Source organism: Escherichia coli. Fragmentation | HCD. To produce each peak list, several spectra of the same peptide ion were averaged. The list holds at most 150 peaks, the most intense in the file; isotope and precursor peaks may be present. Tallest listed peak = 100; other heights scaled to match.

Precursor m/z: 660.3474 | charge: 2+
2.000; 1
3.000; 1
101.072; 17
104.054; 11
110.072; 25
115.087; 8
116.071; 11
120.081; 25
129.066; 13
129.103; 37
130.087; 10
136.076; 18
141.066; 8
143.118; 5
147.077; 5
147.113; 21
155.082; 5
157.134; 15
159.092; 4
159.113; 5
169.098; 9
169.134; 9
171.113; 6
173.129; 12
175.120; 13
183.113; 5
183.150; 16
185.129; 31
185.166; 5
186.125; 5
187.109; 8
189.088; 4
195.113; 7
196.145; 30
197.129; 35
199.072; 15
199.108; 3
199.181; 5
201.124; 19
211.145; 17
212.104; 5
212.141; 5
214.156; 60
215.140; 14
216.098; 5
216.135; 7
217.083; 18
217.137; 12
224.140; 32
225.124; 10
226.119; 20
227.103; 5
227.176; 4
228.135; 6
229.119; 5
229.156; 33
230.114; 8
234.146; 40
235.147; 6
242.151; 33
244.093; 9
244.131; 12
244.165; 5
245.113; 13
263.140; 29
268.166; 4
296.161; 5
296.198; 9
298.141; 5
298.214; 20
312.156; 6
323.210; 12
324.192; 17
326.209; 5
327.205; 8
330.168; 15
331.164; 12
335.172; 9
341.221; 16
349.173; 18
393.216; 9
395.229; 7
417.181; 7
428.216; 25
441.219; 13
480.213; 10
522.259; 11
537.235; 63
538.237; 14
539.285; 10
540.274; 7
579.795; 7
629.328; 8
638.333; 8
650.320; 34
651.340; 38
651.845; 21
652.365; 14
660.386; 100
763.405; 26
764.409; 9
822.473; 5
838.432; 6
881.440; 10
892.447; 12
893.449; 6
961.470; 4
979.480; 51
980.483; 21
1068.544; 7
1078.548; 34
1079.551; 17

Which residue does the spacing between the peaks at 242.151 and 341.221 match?
The interval measures 99.070 and matches valine (V), residue mass 99.068.

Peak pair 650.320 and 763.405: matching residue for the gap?
gap=113.085; residue=leucine or isoleucine (L/I); residue mass=113.084

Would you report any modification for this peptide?
The answer is no.

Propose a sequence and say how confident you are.
QLVSELIGMDSK, 99%

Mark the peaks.
147.113 (y1), 234.146 (y2), 349.173 (y3), 480.213 (y4), 537.235 (y5), 650.320 (y6), 763.405 (y7), 892.447 (y8), 979.480 (y9), 1078.548 (y10), 242.151 (b2), 341.221 (b3), 129.103 (y1-H2O), 130.087 (y1-NH3), 216.135 (y2-H2O), 331.164 (y3-H2O), 961.470 (y9-H2O), 224.140 (b2-H2O), 225.124 (b2-NH3), 323.210 (b3-H2O), 324.192 (b3-NH3), 539.285 (b5-H2O), 540.274 (b5-NH3), 652.365 (b6-H2O), 822.473 (b8-H2O), 1068.544 (b10-H2O), 101.072 (a1), 214.156 (a2), 651.340 (precursor-H2O++), 143.118 (IG-CO internal), 159.113 (VS-CO internal), 169.098 (VS-H2O internal), 171.113 (IG internal), 187.109 (VS internal), 189.088 (SE-CO internal), 199.072 (SE-H2O internal), 199.181 (LI-CO internal), 217.083 (SE internal), 227.176 (LI internal), 312.156 (SEL-H2O internal), 330.168 (SEL internal), 417.181 (IGMD internal), 104.054 (imm(M)), 235.147 (y2 M+1), 538.237 (y5 M+1), 651.845 (precursor-H2O++ M+1), 764.409 (y7 M+1), 893.449 (y8 M+1), 980.483 (y9 M+1), 1079.551 (y10 M+1)

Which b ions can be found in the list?
b2 and b3.

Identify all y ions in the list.
y1, y2, y3, y4, y5, y6, y7, y8, y9 and y10.

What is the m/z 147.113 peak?
The ion y1 accounts for m/z 147.113: the last residue (K), charge 1+.

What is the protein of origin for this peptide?
DNA repair protein RecN (recN, P05824), residues 251 to 262.